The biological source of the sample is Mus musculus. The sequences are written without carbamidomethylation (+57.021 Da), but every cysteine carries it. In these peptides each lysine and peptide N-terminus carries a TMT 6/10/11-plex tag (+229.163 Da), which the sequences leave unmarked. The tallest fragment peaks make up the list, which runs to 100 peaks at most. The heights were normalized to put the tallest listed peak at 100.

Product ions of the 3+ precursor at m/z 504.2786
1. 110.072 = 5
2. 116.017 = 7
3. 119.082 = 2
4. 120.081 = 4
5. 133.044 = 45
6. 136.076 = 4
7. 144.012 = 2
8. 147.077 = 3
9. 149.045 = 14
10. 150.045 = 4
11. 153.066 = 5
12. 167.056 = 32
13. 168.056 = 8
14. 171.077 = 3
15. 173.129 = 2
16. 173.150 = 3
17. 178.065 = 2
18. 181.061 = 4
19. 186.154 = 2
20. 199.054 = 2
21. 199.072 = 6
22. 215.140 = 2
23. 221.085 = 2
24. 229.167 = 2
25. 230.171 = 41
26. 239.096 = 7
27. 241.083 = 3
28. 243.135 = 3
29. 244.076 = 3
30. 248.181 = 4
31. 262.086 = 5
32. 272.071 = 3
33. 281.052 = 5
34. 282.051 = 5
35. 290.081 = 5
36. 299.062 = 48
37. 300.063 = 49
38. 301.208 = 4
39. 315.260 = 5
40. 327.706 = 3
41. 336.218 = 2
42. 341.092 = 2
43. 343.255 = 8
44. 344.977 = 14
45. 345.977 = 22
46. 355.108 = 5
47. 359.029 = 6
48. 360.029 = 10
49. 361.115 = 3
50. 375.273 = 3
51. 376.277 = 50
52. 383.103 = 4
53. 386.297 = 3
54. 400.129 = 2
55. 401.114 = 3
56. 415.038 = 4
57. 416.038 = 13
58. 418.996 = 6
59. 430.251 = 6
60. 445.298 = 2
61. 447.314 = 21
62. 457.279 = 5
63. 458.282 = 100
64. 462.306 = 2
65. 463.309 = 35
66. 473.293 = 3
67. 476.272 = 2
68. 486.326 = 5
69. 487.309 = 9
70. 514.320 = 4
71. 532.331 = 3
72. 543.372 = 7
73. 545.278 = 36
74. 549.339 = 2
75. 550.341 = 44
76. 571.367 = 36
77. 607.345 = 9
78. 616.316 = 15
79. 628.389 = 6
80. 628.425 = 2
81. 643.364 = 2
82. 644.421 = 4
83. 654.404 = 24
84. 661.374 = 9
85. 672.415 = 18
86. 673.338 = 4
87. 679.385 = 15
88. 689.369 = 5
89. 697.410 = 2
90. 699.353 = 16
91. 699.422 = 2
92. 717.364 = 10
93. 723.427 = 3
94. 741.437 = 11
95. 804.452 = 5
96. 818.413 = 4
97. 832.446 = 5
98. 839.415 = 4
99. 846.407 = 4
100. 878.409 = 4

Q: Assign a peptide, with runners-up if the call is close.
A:
- LN[Deamidated]ITCESSK	secure

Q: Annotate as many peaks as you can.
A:
133.044,imm(C(cam))
230.171,whole tag
315.260,a1
343.255,b1
376.277,y1
445.298,y2-H2O
458.282,b2
463.309,y2
532.331,y3-H2O
543.372,a3
550.341,y3
571.367,b3
644.421,a4
654.404,b4-H2O
661.374,y4-H2O
672.415,b4
679.385,y4
804.452,a5
832.446,b5
839.415,y5

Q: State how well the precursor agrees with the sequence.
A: m/z (calc) = 504.2778; error = +1.7 ppm.

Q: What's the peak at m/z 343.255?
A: m/z 343.255 is b1: the first residue (L), charge 1+.

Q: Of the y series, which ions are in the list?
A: y1, y2, y3, y4 and y5.

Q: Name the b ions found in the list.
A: b1, b2, b3, b4 and b5.